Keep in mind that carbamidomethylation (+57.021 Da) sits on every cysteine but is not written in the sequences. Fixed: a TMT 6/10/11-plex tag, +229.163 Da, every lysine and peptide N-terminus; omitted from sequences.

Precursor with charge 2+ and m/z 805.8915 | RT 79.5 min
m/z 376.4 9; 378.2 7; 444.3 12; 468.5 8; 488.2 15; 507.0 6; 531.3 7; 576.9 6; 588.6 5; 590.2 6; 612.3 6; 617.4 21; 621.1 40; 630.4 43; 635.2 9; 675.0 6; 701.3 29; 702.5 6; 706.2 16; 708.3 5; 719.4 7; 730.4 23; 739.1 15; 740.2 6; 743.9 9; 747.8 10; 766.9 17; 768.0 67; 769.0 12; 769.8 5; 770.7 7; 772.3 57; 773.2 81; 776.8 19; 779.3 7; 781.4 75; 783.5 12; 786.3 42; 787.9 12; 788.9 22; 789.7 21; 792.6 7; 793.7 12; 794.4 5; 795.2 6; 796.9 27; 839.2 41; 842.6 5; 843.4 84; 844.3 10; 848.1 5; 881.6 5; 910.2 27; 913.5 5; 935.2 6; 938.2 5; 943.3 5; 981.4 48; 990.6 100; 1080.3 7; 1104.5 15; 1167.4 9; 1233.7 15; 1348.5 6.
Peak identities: b2 (444.3) | y4 (507.0) | b3 (531.3) | b4-18 (612.3) | y5 (621.1) | b4 (630.4) | b5 (701.3) | b5 13C (702.5) | y6 (768.0) | y6 13C (769.0) | b6 (772.3) | precursor-18^2 (796.9) | y7 (839.2) | b7 (843.4) | b7 13C (844.3) | y8 (910.2) | y9 (981.4) | b8 (990.6) | y10 (1080.3) | b9 (1104.5) | y11 (1167.4) | b10 (1233.7) | b11 (1348.5)
Top hit: TLSVAAAFNEDED
Chance of being right: 99%
Also possible: -
Calculated monoisotopic mass: 1609.7674 Da | Precursor error: +0.6 ppm | Cleavages seen: 10 of 12 | Protein's organism: Homo sapiens

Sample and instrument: Taxon: Homo sapiens. Sample details: strain: HEK293T; material: cells; extract: phosphopeptide enrichment (Fe-NTA); fraction: 5. Protease: trypsin. Instrument: Orbitrap Fusion Lumos, CID. Fragment masses are of low resolution, good to about 0.5 m/z.